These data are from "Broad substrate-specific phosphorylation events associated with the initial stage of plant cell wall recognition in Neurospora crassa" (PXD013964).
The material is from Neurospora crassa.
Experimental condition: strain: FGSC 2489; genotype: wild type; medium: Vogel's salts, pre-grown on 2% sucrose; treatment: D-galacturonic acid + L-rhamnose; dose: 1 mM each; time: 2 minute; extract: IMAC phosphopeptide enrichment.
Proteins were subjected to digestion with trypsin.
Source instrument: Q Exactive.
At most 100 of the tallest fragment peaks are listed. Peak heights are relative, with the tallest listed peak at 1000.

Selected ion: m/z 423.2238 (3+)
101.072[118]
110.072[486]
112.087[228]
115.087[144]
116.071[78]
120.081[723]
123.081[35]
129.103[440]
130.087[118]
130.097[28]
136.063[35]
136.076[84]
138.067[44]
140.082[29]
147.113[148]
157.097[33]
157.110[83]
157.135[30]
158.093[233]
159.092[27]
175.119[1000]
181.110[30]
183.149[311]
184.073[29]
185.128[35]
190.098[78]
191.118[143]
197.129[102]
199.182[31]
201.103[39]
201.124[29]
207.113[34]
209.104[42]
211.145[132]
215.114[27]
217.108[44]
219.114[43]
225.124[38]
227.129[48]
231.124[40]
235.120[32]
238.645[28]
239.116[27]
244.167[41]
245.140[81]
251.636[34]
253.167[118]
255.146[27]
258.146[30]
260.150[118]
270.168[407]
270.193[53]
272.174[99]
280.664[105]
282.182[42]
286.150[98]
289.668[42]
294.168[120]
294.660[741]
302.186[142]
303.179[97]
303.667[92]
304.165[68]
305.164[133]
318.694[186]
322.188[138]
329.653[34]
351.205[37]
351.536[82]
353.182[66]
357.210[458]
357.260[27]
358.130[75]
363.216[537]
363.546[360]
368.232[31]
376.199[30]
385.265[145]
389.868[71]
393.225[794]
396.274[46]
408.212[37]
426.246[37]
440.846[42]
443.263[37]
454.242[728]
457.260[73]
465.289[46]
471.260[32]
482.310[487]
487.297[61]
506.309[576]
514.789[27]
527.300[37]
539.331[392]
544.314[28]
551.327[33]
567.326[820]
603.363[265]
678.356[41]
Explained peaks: y1 (175.119); y2 (322.188); y3 (393.225); y4 (506.309); y5 (603.363); y5++ (302.186); b2 (270.193); y1-H2O (157.110); y1-NH3 (158.093); y2-NH3 (305.164); y3-NH3 (376.199); b2-NH3 (253.167); b4-H3PO4 (454.242); b5-H3PO4 (567.326); PLA internal (282.182); imm. R-NH3 (112.087); imm. F (120.081)
Best match: LRDS[Phospho]LPLAFR
P(correct): 0.99
Alternatives: none
Molecular formula: C54H91N16O17P | Explained intensity: 40% | Bond coverage: 6 of 9 | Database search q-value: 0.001 | Protein: C2H2-type domain-containing protein (NCU02994, Q1K941) | Location: 239-248 | Taxon: Neurospora crassa | Neutral mass: 1266.650 Da | Residues whose order the peaks leave open: L1-R2, D3-L5